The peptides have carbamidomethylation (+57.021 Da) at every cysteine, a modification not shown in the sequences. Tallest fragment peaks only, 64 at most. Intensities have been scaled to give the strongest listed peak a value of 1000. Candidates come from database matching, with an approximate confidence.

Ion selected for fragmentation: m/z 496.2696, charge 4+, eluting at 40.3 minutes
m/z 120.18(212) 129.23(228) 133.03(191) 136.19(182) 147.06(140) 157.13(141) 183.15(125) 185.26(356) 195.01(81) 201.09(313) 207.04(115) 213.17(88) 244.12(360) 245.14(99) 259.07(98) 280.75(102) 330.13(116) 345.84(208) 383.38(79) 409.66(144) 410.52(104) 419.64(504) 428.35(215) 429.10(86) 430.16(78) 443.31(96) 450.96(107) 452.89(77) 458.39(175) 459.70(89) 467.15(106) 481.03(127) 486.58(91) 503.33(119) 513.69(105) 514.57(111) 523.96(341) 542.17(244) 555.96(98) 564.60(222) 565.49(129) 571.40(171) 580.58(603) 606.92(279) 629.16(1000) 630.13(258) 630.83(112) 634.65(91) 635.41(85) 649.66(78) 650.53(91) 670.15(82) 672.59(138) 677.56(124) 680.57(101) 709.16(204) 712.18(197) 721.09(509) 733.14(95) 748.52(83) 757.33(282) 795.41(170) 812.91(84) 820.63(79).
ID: VIEEAPSPLLDEETRRK (very high, 99%)
Formula: C85H144N24O30 | Calculated monoisotopic mass: 1981.0480 Da | Mass error: +0.6 ppm | Intensity explained: 34% | Cleavages seen: 7 of 16 | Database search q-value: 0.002 | Precursor neutral mass: 1981.049 Da | Order taken from the database: V1-I2, E3-A5, L10-R16
Peak assignments: y1 147.06 | a2 185.26 | b2 213.17 | y10^3 419.64 | y8^2 523.96 | y9^2 580.58 | y10^2 629.16 | y11^2 672.59 | b13^2 or y12-H2O^2 712.18 | y12^2 721.09

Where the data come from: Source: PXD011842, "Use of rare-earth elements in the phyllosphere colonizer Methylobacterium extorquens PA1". Origin (species): Methylorubrum extorquens PA1. Conditions of this sample: strain: PA1; material: bacterial cells. The proteins were cleaved with trypsin. MS2 spectra: HCD, acquired on Orbitrap Fusion. The fragment scans are low resolution (about ±0.5 m/z).